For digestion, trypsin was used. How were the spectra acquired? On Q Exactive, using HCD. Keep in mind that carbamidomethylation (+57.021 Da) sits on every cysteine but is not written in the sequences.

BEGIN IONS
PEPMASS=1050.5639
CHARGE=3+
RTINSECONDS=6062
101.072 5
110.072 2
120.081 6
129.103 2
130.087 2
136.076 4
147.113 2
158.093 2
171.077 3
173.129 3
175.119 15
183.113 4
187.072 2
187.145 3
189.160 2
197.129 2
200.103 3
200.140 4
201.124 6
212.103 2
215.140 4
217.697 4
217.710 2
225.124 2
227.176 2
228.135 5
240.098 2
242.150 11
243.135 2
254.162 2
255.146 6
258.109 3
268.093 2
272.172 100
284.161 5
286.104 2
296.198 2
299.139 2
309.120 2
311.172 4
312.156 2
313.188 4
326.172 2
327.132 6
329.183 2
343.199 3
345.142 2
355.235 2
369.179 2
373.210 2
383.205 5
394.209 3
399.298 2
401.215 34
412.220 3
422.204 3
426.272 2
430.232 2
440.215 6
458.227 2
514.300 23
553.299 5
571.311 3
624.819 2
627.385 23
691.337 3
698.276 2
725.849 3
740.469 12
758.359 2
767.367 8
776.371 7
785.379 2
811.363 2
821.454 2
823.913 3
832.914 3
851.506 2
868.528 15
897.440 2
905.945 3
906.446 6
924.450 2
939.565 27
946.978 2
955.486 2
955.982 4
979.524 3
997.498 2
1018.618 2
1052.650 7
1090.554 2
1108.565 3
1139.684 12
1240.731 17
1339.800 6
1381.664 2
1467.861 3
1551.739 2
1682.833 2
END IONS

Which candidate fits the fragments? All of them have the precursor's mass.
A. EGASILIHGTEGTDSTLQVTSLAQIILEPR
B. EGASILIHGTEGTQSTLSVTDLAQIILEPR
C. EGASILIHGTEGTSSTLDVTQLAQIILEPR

A - EGASILIHGTEGTDSTLQVTSLAQIILEPR. Matched b and y ions: 27 for A, 17 for B and 17 for C.

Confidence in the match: secure
Ion assignments: 175.119 is y1 | 272.172 is y2 | 401.215 is y3 | 514.300 is y4 | 627.385 is y5 | 740.469 is y6 | 868.528 is y7 | 939.565 is y8 | 1052.650 is y9 | 1139.684 is y10 | 1240.731 is y11 | 1339.800 is y12 | 1467.861 is y13 | 187.072 is b2 | 258.109 is b3 | 345.142 is b4 | 458.227 is b5 | 571.311 is b6 | 821.454 is b8 | 979.524 is b10 | 1108.565 is b11 | 1381.664 is b14 | 691.337 is b14(2+) | 785.379 is b16(2+) | 1682.833 is b17 | 905.945 is b18(2+) | 955.486 is b19(2+) | 158.093 is y1-NH3 | 254.162 is y2-H2O | 255.146 is y2-NH3 | 383.205 is y3-H2O | 851.506 is y7-NH3 | 240.098 is b3-H2O | 327.132 is b4-H2O | 440.215 is b5-H2O | 553.299 is b6-H2O | 1090.554 is b11-H2O | 624.819 is b13-H2O(2+) | 725.849 is b15-H2O(2+) | 1551.739 is b16-H2O | 776.371 is b16-H2O(2+) | 832.914 is b17-H2O(2+) | 897.440 is b18-NH3(2+) | 997.498 is b20-NH3(2+) | 430.232 is a5 | 173.129 is SI-CO internal | 183.113 is SI-H2O internal | 187.145 is TL-CO internal | 197.129 is TL-H2O internal | 200.103 is AQ internal | 200.140 is QV-CO internal | 201.124 is SI internal | 215.140 is TL internal | 225.124 is LE-H2O internal | 227.176 is IL internal | 228.135 is QV internal | 242.150 is LQ internal | 243.135 is LE internal | 311.172 is QVT-H2O internal | 313.188 is LAQ internal | 329.183 is QVT internal | 343.199 is TLQ internal | 355.235 is QII internal | 373.210 is TSLA internal | 426.272 is LAQI internal | 101.072 is Q immonium | 110.072 is H immonium | 906.446 is b18(2+) 13C | 955.982 is b19(2+) 13C